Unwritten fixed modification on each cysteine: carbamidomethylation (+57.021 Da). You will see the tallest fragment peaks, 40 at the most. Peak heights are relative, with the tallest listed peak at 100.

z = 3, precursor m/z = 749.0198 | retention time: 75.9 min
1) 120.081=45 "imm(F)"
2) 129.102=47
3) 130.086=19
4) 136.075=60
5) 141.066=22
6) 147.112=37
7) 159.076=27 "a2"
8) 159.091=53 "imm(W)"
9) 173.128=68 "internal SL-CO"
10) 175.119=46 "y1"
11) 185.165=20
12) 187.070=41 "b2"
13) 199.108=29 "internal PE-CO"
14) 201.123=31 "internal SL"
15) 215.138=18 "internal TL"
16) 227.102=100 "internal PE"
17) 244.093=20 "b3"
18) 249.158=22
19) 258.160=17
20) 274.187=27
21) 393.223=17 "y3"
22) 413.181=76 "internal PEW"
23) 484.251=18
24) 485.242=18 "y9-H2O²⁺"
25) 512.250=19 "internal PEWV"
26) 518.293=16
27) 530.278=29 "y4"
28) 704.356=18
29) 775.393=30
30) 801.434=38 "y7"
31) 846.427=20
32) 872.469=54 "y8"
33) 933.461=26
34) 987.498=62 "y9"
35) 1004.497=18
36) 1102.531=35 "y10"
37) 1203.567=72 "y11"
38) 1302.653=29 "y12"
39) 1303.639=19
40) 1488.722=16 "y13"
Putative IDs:
1. ADGSSLPEWVTDN[+0.9840]AGTLHFAR, 99%
PTMs: deamidation on N13
Chemical formula: C98H145N27O34
Calculated mass: 2244.0447 Da
Precursor error: -3.2 ppm
Intensity explained: 68%
Cleavages seen: 12 of 20
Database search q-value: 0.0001
Protein's organism: Mus musculus
Precursor neutral mass: 2244.038 Da
Residues whose order the peaks leave open: A1-D2, S4-E8, G15-L17, F19-A20

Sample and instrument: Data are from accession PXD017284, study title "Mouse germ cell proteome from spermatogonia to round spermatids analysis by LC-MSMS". The sample originates from Mus musculus. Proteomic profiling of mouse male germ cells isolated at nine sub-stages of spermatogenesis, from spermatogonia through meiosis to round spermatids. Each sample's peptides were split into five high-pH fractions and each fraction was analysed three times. Sample conditions: material: male germ cells; fraction: fraction 2. Proteolysis was carried out with trypsin. MS2 spectra: HCD, acquired on Q Exactive HF.